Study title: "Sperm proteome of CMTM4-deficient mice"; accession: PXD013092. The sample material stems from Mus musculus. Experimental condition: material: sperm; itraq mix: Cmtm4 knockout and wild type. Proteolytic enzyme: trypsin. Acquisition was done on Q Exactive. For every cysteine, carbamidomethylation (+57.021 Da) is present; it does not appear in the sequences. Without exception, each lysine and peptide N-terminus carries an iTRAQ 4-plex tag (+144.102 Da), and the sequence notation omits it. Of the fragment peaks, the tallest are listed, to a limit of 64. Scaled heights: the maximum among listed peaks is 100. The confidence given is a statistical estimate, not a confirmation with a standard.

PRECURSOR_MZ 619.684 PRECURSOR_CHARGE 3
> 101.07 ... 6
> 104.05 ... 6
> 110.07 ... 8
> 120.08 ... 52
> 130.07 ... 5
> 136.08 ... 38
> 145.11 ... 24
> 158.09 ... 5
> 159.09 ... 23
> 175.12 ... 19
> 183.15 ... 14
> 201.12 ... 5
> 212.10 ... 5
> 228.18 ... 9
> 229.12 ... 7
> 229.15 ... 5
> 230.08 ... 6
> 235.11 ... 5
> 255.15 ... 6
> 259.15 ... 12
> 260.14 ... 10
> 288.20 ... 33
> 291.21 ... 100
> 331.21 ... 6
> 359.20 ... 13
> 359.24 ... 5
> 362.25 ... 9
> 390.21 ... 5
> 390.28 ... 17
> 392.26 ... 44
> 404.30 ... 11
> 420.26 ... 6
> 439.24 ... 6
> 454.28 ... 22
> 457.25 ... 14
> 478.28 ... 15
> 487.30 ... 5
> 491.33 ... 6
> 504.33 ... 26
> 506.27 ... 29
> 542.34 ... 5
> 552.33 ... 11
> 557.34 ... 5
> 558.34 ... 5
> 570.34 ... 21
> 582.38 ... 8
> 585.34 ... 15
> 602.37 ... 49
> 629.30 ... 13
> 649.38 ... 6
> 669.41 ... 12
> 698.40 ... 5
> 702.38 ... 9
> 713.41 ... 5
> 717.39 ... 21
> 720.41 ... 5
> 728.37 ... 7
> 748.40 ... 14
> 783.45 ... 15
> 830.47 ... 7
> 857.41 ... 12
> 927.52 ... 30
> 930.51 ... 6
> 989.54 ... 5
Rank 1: NPTIVNFPITNVDLR (99%)
Molecular formula: C81[13C]3H137N22[15N]O24
Calculated monoisotopic mass: 1856.0278 Da
Explained intensity: 33%
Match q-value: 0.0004
Organism: Mus musculus
Observed mass: 1856.030 Da
Assigned peaks: imm(F) = 120.08, intact tag = 145.11, y1-NH3 = 158.09, y1 = 175.12, b1 = 259.15, y2 = 288.20, y6(2+) = 359.20, b3-H2O = 439.24, b3 = 457.25, a4 = 542.34, b4-H2O = 552.33, b4 = 570.34, b5 = 669.41, y6 = 717.39, b6 = 783.45, y7 = 830.47, y8 = 927.52, b7 = 930.51